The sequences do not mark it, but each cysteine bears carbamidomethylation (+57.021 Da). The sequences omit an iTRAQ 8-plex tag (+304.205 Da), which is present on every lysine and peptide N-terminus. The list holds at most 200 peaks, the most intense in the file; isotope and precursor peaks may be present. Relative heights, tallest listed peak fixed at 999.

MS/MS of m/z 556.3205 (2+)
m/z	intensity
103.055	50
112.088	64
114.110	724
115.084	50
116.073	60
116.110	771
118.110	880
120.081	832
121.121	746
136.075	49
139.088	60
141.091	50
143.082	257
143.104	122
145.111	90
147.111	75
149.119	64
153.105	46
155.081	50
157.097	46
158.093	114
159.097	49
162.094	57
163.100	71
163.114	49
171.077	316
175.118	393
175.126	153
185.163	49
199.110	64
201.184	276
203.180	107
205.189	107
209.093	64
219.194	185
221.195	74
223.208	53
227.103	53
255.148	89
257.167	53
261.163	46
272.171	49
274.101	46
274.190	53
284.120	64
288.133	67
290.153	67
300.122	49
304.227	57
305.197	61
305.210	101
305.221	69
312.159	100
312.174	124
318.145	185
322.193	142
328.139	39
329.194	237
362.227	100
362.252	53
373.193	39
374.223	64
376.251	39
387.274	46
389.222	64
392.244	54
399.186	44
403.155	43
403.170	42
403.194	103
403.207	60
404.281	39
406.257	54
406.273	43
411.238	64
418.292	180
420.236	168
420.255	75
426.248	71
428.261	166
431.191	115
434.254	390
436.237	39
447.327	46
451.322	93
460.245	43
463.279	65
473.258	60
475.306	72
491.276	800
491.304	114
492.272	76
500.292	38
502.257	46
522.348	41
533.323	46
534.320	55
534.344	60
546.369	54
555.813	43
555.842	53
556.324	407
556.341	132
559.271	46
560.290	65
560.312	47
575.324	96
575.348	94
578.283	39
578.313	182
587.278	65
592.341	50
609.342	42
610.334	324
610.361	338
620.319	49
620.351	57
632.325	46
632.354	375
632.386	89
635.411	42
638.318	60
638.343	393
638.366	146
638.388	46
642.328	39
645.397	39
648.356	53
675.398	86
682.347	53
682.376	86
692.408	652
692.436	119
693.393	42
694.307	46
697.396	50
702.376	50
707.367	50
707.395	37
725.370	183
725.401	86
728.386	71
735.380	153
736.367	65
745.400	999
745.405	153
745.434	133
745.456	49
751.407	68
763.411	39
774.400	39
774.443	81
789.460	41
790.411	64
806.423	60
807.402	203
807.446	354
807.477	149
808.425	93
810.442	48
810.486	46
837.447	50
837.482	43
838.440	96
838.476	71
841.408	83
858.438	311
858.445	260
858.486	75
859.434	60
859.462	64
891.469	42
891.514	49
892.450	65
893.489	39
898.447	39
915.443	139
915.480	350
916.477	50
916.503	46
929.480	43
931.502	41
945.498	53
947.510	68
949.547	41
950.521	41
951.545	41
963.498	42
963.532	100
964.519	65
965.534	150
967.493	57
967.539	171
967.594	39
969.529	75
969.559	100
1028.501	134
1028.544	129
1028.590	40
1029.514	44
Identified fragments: 175.12 -> y1 +R | 274.19 -> y2 +V | 387.27 -> y3 +L | 534.34 -> y4 +F | 692.41 -> y6 +GT | 420.24 -> b1 +D | 578.31 -> b3 +GT | 725.37 -> b4 +F | 838.48 -> b5 +L | 158.09 -> y1-NH3 | 560.29 -> b3-H2O | 707.37 -> b4-H2O | 392.24 -> a1 | 556.32 -> p++ | 112.09 -> immonium R-NH3 | 305.21 -> whole tag | 114.11 -> reporter | 116.11 -> reporter | 118.11 -> reporter | 121.12 -> reporter
First choice: DGTFLVR
Assignment confidence: 0.90
Could also be: -
Mods: only the fixed ones
Formula: C43[13C]7H82N13[15N]O14
Monoisotopic mass: 1110.6340 Da
Precursor error: -6.8 ppm
Share of listed intensity explained: 24%
Bond coverage: 5 of 6
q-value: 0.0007

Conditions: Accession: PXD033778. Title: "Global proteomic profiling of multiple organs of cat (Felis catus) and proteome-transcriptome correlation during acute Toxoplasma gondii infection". Taxonomy: Felis catus. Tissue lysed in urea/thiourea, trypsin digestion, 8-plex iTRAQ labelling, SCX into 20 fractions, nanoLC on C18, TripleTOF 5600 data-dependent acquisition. Conditions of this sample: time: 7 days post-infection. Digestion: trypsin. Measured on TripleTOF 5600.